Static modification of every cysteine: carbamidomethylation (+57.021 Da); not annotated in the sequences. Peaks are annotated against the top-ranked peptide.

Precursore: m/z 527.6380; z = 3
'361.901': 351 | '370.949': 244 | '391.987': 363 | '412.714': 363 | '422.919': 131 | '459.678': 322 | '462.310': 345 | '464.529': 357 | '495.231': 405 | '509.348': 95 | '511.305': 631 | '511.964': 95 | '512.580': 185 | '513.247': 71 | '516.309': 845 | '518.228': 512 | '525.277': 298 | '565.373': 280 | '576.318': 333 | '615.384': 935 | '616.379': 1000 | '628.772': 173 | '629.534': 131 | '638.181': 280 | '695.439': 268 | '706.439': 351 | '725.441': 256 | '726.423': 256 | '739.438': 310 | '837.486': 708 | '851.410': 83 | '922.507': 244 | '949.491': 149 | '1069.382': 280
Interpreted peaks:
y_5: 615.384
y_4: 516.309
b_9: 837.486
b_6: 565.373
y_6-H2O: 726.423
b_10-NH3: 949.491
Best candidate: VPVVLGSANEVEVIR (probable)
Modified residues: none; Molecular formula: C70H121N19O22; Calculated mass: 1579.8934 Da; Precursor error: -0.7 ppm; Matched intensity: 27%; Bond coverage: 4 of 14; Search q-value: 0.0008; Protein match: Fructose-1,6-bisphosphatase class 1 (fbp, Q9A8G9); Protein positions: 316-330; Taxon: Caulobacter vibrioides; Precursor neutral mass: 1579.892 Da

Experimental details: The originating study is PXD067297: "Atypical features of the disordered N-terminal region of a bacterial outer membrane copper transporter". The sample was taken from Caulobacter vibrioides NA1000. Sample details: strain: NA1000; medium: PYE. Enzymatic digestion was performed using trypsin. Acquired on timsTOF Pro.